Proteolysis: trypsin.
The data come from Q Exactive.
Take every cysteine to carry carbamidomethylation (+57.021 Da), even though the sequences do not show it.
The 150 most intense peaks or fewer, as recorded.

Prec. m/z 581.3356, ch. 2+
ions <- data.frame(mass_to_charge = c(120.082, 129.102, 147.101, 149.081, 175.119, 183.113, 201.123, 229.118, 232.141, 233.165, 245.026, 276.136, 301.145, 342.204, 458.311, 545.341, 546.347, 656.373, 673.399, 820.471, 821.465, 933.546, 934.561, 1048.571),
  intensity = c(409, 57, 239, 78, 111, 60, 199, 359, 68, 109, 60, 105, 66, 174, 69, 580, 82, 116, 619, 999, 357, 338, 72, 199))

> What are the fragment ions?
F immonium 120.082; y1 175.119; a2 201.123; b2 229.118; y2 232.141; internal-FQ 276.136; b3 342.204; y4 458.311; y5 545.341; y5 iso1 546.347; y6-NH3 656.373; y6 673.399; y7 820.471; y8 933.546; y9 1048.571

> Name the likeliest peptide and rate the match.
LDIFQSIIGR
Assignment confidence: very high
Next best: n/a

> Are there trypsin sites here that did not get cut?
None present.